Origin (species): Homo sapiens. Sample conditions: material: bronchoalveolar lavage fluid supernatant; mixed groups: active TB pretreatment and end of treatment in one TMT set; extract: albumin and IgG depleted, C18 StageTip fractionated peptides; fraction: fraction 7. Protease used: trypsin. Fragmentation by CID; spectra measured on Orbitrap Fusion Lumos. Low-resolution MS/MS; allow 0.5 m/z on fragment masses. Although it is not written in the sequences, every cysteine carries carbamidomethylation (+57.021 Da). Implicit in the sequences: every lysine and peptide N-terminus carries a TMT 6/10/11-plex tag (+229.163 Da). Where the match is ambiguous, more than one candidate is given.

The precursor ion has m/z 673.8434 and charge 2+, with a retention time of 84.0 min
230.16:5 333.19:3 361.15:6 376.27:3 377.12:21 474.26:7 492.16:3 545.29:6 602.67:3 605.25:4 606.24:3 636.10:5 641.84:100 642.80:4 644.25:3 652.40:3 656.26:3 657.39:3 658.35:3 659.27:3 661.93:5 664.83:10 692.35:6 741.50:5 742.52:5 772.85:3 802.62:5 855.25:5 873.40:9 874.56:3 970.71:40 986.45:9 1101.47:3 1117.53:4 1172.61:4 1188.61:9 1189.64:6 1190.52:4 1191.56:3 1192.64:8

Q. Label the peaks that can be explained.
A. 970.71: b6 | 377.12: y3 | 664.83: parent-H2O++ | 986.45: y8 | 873.40: y7 | 361.15: b1 | 692.35: b4 | 545.29: b3 | 1172.61: b8 | 1101.47: b7 | 492.16: y4 | 874.56: y7 isotope | 333.19: a1

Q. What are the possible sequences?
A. MIAFYDMAR (firm, 99%)

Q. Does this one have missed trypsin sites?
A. Zero missed sites.

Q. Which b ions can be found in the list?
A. b1, b3, b4, b6, b7 and b8.